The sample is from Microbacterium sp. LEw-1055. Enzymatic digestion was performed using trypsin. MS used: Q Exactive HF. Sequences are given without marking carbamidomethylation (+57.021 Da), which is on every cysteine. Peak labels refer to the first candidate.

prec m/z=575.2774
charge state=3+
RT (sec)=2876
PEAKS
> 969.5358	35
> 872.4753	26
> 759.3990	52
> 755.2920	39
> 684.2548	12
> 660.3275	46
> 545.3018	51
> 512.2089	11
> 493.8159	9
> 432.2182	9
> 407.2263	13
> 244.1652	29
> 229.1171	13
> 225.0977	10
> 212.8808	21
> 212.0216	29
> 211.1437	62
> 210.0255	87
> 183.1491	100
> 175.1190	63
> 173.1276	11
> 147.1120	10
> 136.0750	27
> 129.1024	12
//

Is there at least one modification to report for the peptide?
No reportable modification.

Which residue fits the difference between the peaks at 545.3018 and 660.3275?
The step is 115.0257; aspartate (D) has residue mass 115.0269 and matches it.

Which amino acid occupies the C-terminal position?
Arginine, i.e. R.

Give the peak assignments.
175.1190: y1
183.1491: int. PL-CO
211.1437: int. PL
225.0977: b2
229.1171: int. DL
432.2182: y3
512.2089: b5
545.3018: y4
660.3275: y5
684.2548: b7
755.2920: b8
759.3990: y6
872.4753: y7
969.5358: y8

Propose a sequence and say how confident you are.
HSTDADGAPLVDLQER (secure)

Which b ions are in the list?
b2, b5, b7 and b8.

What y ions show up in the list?
y1, y3, y4, y5, y6, y7 and y8.

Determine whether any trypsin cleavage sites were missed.
No site was missed.